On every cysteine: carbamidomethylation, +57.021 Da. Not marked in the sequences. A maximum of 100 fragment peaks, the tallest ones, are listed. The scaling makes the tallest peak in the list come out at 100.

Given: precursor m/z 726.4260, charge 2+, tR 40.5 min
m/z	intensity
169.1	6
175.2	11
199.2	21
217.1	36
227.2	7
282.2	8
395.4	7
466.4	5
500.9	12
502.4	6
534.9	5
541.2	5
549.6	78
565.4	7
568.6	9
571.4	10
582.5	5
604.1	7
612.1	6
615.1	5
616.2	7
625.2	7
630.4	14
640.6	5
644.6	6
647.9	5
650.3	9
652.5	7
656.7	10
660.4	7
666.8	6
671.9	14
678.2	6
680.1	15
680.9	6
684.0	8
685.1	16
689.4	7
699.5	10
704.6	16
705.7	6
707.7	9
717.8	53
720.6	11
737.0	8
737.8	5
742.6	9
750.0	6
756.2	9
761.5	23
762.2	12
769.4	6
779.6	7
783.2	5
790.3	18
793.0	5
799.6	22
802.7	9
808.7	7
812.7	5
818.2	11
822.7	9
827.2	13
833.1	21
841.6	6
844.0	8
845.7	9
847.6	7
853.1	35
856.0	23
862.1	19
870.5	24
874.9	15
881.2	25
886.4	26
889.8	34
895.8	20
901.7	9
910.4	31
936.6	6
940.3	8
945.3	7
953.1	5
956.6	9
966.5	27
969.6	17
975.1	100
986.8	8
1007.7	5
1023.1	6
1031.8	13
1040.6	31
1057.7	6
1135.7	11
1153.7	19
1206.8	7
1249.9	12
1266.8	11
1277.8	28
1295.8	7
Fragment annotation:
  175.2 y1
  630.4 y6
  1057.7 y10
  169.1 b2
  282.2 b3
  395.4 b4
  466.4 b5
  565.4 b6
  822.7 b8
  936.6 b9
  1007.7 b10
  1135.7 b11
  1206.8 b12
  1277.8 b13
  769.4 y7-NH3
  870.5 y8-NH3
  969.6 y9-NH3
  1040.6 y10-NH3
  1153.7 y11-NH3
  717.8 precursor-H2O^2
Match: APIIAVTRNAQAAR (confidence 99%)
Elemental formula: C62H110N22O18
Bonds covered: 11 of 13
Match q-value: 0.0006
Protein: Pyruvate kinase (PKM, A0ABM5EXZ5)
Precursor neutral mass: 1450.837 Da

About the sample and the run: Taxonomy: Pogona vitticeps. Proteolytic enzyme: trypsin. Instrument for these spectra: Orbitrap Fusion Lumos. The fragment scans are low resolution (about ±0.5 m/z).